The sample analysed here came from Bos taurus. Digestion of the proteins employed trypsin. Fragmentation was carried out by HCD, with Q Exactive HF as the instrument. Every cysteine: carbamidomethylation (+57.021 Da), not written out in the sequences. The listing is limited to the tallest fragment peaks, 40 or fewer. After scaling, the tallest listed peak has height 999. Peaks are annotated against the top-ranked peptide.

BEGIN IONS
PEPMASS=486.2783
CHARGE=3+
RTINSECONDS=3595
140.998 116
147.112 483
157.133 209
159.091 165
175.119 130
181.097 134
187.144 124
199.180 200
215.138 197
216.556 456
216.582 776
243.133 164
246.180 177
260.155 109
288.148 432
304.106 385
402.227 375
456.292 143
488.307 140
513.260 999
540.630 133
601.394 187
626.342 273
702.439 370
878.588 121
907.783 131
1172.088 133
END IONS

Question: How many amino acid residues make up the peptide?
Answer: Peptide length = 12 residues.

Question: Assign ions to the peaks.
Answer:
  147.112 y1 +K
  246.180 y2 +V
  488.307 y4 +EI
  601.394 y5 +L
  702.439 y6 +T
  288.148 b2 +RM
  513.260 b4 +PQ
  626.342 b5 +L
  260.155 a2
  187.144 internal TL-28
  215.138 internal TL
  243.133 internal LE

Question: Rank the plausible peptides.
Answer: RMPQLETLEIVK (99%)

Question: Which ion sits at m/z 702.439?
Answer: The peak at m/z 702.439 is assigned to y6, which represents the last 6 residues (TLEIVK), charge 1+.

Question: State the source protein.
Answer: Pyruvate dehydrogenase phosphatase regulatory subunit, mitochondrial (PDPR, O46504), residues 341 to 352; the same sequence is also encoded elsewhere (other genes: 1).

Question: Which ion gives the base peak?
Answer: The peak at m/z 513.260 is assigned to b4, which represents the first 4 residues (RMPQ), charge 1+.